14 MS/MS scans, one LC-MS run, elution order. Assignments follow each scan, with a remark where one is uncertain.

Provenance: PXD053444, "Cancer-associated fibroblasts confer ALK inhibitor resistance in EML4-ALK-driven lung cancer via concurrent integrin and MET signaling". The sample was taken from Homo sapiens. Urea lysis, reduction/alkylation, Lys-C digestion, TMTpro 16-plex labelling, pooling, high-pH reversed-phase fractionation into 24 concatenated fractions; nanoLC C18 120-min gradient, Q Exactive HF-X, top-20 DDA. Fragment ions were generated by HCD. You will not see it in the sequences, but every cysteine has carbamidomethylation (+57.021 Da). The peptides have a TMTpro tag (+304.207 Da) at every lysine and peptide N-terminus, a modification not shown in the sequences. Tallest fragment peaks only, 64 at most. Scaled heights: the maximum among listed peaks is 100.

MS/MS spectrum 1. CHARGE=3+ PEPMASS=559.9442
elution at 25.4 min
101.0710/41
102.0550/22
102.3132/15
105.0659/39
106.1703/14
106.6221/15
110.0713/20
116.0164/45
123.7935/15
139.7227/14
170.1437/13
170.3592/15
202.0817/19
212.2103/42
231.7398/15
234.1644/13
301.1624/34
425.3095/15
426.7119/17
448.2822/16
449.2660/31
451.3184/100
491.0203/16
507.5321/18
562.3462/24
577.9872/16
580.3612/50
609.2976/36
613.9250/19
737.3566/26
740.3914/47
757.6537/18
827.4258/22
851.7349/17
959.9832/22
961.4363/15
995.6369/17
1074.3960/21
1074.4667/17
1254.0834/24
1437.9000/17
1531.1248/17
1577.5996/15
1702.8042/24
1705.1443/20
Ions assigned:
451.3184: y1 +K
580.3612: y2 +E
740.3914: y3 +C
827.4258: y4 +S
449.2660: b2 +GS
609.2976: b3 +C
737.3566: b4 +Q
562.3462: y2-H2O
101.0710: imm Q
102.0550: imm E
Likeliest peptide: GSCQNSCEK
Posterior probability: 0.99
Organism: Homo sapiens

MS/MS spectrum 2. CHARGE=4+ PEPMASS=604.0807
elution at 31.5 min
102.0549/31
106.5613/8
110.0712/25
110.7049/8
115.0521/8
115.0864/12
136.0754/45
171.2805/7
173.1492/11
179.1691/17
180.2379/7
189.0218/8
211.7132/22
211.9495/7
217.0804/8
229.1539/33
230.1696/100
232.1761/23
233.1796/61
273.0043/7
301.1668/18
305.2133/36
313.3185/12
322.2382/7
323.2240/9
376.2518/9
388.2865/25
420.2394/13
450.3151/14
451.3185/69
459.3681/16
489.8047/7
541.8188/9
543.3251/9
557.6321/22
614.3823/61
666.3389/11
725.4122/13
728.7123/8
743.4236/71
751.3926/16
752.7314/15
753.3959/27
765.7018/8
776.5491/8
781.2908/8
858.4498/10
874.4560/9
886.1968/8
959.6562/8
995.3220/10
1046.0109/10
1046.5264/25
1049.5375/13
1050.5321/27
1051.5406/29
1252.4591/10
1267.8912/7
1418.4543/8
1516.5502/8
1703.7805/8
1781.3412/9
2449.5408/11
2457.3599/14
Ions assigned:
451.3185: y1 +K
614.3823: y2 +Y
743.4236: y3 +E
858.4498: y4 +D
666.3389: y8 2+
541.8188: b4 2+
557.6321: b9 3+
725.4122: y3-H2O
102.0549: imm E
136.0754: imm Y
305.2133: tag ion
Likeliest peptide: KESETSREDEYK
Posterior probability: 0.90
Organism: Homo sapiens

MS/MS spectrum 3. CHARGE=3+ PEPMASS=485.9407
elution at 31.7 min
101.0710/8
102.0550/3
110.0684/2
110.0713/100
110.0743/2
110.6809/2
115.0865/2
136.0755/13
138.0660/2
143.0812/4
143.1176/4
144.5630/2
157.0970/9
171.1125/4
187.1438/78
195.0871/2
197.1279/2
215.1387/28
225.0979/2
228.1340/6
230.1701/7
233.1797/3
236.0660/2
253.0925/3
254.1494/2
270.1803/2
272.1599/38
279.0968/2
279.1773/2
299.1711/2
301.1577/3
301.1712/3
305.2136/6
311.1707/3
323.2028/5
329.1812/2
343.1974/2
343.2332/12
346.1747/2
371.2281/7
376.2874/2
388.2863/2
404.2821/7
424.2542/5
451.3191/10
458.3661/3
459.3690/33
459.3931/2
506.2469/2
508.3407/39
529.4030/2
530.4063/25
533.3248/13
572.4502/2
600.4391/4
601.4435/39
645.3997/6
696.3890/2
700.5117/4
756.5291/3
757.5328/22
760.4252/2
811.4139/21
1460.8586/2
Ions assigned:
451.3191: y1 +K
508.3407: y2 +G
645.3997: y3 +H
323.2028: y3 2+
760.4252: y4 +D
404.2821: b1 +V
533.3248: b2 +E
696.3890: b3 +Y
811.4139: b4 +D
376.2874: a1
102.0550: imm E
110.0713: imm H
136.0755: imm Y
305.2136: tag ion
Likeliest peptide: VEYDHGK
Posterior probability: 0.99
Organism: Homo sapiens

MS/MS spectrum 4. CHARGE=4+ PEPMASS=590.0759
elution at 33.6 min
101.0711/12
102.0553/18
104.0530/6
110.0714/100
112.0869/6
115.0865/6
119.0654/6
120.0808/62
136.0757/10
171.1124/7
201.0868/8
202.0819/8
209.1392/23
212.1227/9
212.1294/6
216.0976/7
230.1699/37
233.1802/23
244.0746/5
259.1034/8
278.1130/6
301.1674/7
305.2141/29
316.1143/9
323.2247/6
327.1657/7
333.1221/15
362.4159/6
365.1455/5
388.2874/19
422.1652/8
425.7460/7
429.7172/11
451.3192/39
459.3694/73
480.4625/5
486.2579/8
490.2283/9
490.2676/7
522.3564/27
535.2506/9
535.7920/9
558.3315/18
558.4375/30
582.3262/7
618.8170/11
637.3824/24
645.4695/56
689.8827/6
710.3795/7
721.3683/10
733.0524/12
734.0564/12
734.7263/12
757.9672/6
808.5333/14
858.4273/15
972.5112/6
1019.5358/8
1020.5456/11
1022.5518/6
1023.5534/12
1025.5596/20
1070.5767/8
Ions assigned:
451.3192: y1 +K
522.3564: y2 +A
637.3824: y3 +D
689.8827: y9 2+
425.7460: b4 2+
490.2676: b5 2+ +E
618.8170: b7 2+ +EQ
558.3315: b2-NH3
101.0711: imm Q
102.0553: imm E
112.0869: imm R-NH3
120.0808: imm F
305.2141: tag ion
Likeliest peptide: RNFQEEQINTRDAK
Posterior probability: 0.90
Organism: Homo sapiens

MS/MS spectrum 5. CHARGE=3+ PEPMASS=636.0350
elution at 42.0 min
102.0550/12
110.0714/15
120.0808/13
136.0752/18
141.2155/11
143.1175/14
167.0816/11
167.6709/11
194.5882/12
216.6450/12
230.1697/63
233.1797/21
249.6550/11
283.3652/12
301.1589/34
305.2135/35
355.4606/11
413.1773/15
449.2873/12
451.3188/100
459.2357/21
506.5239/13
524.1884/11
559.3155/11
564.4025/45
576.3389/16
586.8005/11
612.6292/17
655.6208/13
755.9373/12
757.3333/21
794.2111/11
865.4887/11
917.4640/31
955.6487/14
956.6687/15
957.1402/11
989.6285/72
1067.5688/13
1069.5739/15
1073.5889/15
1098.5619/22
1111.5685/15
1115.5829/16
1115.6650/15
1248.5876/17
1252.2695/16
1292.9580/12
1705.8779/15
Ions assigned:
451.3188: y1 +K
564.4025: y2 +L
989.6285: y7
576.3389: b2 +RD
917.4640: b5 +PED
459.2357: b5 2+
586.8005: b8 2+ +PSA
559.3155: b2-NH3
102.0550: imm E
305.2135: tag ion
Likeliest peptide: RDPEDPSAVALK
Posterior probability: 0.90
Organism: Homo sapiens

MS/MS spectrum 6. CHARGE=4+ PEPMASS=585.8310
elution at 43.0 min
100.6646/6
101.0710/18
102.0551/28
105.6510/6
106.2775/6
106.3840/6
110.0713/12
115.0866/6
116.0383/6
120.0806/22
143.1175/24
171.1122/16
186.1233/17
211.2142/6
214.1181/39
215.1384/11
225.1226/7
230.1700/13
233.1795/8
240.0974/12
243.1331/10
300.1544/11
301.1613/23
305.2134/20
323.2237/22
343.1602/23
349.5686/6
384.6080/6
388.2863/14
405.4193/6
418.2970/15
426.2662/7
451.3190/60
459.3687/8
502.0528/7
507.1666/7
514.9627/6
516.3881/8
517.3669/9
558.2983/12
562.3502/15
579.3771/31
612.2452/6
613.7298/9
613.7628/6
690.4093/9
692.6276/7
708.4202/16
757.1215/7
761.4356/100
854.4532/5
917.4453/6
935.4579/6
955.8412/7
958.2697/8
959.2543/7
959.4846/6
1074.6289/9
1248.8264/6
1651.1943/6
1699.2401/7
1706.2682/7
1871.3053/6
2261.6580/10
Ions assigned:
451.3190: y1 +K
579.3771: y2 +Q
708.4202: y3 +E
418.2970: b1 +L
517.3669: b2 +V
761.4356: b4 +ED
562.3502: y2-NH3
690.4093: y3-H2O
101.0710: imm Q
102.0551: imm E
305.2134: tag ion
Likeliest peptide: LVEDLRTRESEEQK
Posterior probability: 0.90
Organism: Homo sapiens

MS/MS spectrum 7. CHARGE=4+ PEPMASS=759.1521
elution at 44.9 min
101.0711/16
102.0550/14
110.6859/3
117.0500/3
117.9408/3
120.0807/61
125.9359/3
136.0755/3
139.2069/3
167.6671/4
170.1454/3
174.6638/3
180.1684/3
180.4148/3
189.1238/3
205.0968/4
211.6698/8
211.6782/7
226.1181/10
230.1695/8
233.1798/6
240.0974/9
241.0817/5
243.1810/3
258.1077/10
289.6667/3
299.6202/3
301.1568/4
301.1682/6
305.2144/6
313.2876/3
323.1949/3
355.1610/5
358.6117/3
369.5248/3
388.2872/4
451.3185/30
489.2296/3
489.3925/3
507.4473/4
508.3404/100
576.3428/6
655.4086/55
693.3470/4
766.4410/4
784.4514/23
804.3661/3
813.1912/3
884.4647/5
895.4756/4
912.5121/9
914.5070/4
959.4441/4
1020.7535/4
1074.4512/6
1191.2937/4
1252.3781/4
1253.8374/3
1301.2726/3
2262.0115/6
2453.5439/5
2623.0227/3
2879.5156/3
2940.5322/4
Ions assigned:
451.3185: y1 +K
508.3404: y2 +G
655.4086: y3 +F
784.4514: y4 +E
912.5121: y5 +Q
576.3428: b2 +RD
884.4647: b14 2+
766.4410: y4-H2O
895.4756: y5-NH3
205.0968: internal FG
226.1181: internal PQ
240.0974: internal QE-H2O
258.1077: internal QE
355.1610: internal EPQ
101.0711: imm Q
102.0550: imm E
120.0807: imm F
136.0755: imm Y
305.2144: tag ion
Likeliest peptide: RDVSLGTYGSRAAEPQEQEFGK
Posterior probability: 0.90
Organism: Homo sapiens

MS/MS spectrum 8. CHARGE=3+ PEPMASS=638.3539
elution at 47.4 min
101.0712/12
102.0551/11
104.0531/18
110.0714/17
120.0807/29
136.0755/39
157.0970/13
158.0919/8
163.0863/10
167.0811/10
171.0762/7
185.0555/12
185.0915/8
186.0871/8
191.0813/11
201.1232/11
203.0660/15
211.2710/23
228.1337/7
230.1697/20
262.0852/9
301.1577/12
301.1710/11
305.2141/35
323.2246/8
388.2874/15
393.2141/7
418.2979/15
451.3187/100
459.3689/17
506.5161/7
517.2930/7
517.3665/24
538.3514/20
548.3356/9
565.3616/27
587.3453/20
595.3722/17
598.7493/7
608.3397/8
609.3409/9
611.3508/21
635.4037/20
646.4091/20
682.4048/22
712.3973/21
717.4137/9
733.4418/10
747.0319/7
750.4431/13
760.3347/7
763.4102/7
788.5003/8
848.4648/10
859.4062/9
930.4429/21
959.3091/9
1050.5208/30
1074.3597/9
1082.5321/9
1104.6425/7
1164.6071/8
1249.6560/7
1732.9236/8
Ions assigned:
451.3187: y1 +K
565.3616: y2 +N
750.4431: y4 +NA
418.2979: b1 +L
517.3665: b2 +V
646.4091: b3 +E
733.4418: b4 +S
848.4648: b5 +D
1050.5208: b7 +SD
548.3356: y2-NH3
102.0551: imm E
305.2141: tag ion
Likeliest peptide: LVESDSDINANK
Posterior probability: 0.99
Organism: Homo sapiens

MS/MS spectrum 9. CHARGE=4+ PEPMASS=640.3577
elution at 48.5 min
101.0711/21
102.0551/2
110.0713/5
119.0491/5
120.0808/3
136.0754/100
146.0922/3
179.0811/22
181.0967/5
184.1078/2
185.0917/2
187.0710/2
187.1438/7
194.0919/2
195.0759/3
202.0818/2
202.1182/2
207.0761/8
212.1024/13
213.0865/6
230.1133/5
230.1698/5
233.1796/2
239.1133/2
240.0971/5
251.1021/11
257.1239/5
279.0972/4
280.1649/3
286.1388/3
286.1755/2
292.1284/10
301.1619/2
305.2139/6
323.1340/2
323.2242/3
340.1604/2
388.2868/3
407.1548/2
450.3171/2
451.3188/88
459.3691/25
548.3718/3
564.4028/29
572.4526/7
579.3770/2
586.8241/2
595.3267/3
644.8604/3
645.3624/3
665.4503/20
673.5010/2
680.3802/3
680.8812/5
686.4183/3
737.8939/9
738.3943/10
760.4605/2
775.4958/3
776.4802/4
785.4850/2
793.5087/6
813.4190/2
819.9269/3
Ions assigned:
451.3188: y1 +K
564.4028: y2 +I
665.4503: y3 +T
793.5087: y4 +Q
760.4605: b4
595.3267: b8 2+
644.8604: b9 2+ +V
680.3802: b10 2+ +A
737.8939: b11 2+ +D
775.4958: y4-H2O
776.4802: y4-NH3
187.0710: internal AD
202.1182: internal QT-CO
212.1024: internal QT-H2O
230.1133: internal QT
251.1021: internal DY-CO
257.1239: internal QQ
279.0972: internal DY
286.1388: internal VAD
292.1284: internal YQ
407.1548: internal DYQ
101.0711: imm Q
102.0551: imm E
136.0754: imm Y
305.2139: tag ion
645.3624: b9 2+ 13C
680.8812: b10 2+ 13C
738.3943: b11 2+ 13C
Likeliest peptide: RVEAAQETVADYQQTIK
Posterior probability: 0.99
Organism: Homo sapiens

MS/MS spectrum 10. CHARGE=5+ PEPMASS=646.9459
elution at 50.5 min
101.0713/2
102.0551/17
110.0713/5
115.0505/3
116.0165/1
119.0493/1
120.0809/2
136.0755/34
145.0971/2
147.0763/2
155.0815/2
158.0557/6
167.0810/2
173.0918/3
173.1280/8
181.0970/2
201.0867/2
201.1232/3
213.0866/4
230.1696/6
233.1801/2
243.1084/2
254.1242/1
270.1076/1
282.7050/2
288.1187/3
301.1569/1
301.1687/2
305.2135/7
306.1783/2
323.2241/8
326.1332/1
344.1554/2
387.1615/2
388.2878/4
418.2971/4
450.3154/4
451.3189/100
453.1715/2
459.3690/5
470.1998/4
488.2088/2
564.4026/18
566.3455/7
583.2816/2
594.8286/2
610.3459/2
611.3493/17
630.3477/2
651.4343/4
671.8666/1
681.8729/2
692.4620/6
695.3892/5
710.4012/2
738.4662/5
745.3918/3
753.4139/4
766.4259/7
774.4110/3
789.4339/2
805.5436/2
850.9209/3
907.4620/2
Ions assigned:
451.3189: y1 +K
564.4026: y2 +L
282.7050: y2 2+
651.4343: y3 +S
738.4662: y4 +S
418.2971: b1 +L
594.8286: b7 2+
630.3477: b8 2+ +A
745.3918: b10 2+ +TE
610.3459: y8-NH3 2+
671.8666: b9-H2O 2+
270.1076: internal DAT-H2O
288.1187: internal DAT
101.0713: imm Q
102.0551: imm E
305.2135: tag ion
Likeliest peptide: LQRELEDATETADAM[+15.9949]NREVSSLK
Posterior probability: 0.90
Organism: Homo sapiens

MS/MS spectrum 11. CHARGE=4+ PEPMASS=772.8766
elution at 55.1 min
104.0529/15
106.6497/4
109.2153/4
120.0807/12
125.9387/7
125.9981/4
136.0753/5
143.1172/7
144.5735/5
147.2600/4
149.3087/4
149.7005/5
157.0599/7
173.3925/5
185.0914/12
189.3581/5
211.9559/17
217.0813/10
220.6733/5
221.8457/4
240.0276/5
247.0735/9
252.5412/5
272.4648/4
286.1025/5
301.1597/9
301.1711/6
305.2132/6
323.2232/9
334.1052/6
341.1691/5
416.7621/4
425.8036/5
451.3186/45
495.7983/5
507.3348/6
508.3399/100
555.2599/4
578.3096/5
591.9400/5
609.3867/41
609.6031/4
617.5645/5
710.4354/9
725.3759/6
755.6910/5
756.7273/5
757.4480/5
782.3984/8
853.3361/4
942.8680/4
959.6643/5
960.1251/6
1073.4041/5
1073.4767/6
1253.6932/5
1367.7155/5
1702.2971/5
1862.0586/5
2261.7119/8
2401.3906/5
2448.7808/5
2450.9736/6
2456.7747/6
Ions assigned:
451.3186: y1 +K
508.3399: y2 +G
609.3867: y3 +T
710.4354: y4 +T
578.3096: b3 +TDG
725.3759: b4 +F
782.3984: b5 +G
217.0813: internal DT
104.0529: imm M
120.0807: imm F
305.2132: tag ion
Likeliest peptide: TDGFGIDTCRSMVAVM[+15.9949]DSDTTGK
Posterior probability: 0.50
Also possible: TDGFGIDTCRSM[+15.9949]VAVMDSDTTGK, 0.40
Organism: Homo sapiens

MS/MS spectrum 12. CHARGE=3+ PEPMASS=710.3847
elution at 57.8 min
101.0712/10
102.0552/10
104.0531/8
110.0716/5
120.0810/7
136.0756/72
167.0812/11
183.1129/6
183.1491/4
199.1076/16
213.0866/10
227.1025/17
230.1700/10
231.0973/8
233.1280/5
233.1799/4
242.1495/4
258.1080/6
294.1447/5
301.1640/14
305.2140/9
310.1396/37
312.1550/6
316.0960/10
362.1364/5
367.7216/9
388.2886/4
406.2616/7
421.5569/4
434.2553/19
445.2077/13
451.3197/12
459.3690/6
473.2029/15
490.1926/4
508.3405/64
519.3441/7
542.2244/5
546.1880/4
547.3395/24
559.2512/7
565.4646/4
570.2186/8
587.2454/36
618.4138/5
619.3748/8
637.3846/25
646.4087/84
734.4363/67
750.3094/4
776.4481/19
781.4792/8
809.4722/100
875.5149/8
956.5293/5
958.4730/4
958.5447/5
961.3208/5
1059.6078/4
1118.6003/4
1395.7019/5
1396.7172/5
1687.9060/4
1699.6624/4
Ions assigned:
451.3197: y1 +K
508.3405: y2 +G
637.3846: y3 +E
734.4363: y4 +P
367.7216: y4 2+
434.2553: b1 +E
547.3395: b2 +L
646.4087: b3 +V
809.4722: b4 +Y
1118.6003: b7 +PPD
1395.7019: b9 +YN
619.3748: y3-H2O
406.2616: a1
519.3441: a2
618.4138: a3
781.4792: a4
199.1076: internal PE-CO
213.0866: internal PD
227.1025: internal PE
310.1396: internal PPD
473.2029: internal YPPD
490.1926: internal PDYN
587.2454: internal PPDYN
102.0552: imm E
136.0756: imm Y
305.2140: tag ion
1396.7172: b9 13C
Likeliest peptide: ELVYPPDYNPEGK
Posterior probability: 0.99
Organism: Homo sapiens

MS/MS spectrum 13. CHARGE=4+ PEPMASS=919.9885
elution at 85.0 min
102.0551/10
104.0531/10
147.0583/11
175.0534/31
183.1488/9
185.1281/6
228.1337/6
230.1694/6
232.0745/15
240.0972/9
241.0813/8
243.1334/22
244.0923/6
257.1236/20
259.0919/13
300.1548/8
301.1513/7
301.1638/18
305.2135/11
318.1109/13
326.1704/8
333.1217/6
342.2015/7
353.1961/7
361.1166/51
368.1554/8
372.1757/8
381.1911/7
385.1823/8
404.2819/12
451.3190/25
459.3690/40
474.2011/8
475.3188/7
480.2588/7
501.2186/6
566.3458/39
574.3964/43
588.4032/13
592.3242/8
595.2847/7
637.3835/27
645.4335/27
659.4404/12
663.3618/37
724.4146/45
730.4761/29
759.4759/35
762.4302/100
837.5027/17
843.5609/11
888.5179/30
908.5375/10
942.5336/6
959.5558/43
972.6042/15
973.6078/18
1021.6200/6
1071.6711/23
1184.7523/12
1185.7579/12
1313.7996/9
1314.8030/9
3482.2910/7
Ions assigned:
451.3190: y1 +K
566.3458: y2 +D
637.3835: y3 +A
724.4146: y4 +S
837.5027: y5 +L
908.5375: y6 +A
1021.6200: y7 +L
592.3242: b3 +SEA
663.3618: b4 +A
762.4302: b5 +V
381.1911: internal PPW
385.1823: internal QQQ
480.2588: internal VPPW
595.2847: internal PPWVD
102.0551: imm E
305.2135: tag ion
Likeliest peptide: SEAAVPPWVDTNDEETIQQQILALSADK
Posterior probability: 0.90
Organism: Homo sapiens

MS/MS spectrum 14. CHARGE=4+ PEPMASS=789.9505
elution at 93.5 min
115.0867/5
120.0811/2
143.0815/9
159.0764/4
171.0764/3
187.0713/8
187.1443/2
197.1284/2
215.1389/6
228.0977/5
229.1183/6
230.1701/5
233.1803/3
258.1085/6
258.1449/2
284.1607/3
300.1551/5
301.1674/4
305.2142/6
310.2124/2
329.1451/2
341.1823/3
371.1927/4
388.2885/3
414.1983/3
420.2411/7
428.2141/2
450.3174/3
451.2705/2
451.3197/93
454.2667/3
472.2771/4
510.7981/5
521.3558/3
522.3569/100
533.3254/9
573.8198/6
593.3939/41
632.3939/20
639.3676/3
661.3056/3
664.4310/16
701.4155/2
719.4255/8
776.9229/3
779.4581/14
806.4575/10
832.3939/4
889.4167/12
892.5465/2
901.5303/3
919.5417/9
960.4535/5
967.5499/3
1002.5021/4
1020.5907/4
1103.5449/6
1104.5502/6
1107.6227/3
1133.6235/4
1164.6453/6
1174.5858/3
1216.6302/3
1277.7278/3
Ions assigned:
451.3197: y1 +K
522.3569: y2 +A
593.3939: y3 +A
664.4310: y4 +A
779.4581: y5 +D
892.5465: y6 +L
776.9229: y13 2+
420.2411: b1 +D
533.3254: b2 +L
632.3939: b3 +V
719.4255: b4 +S
806.4575: b5 +S
919.5417: b6 +L
1020.5907: b7 +T
1107.6227: b8 +S
1164.6453: b9 +G
1277.7278: b10 +L
701.4155: b4-H2O
901.5303: b6-H2O
115.0867: internal AA-CO
143.0815: internal AA
159.0764: internal DA-CO
187.0713: internal DA
187.1443: internal LT-CO
197.1284: internal LT-H2O
215.1389: internal LT
229.1183: internal LD
258.1085: internal DAA
258.1449: internal SGL
300.1551: internal ALD
329.1451: internal DAAA
371.1927: internal ALDA
120.0811: imm F
305.2142: tag ion
Likeliest peptide: DLVSSLTSGLLTIGDRFGGALDAAAK
Posterior probability: 0.99
Organism: Homo sapiens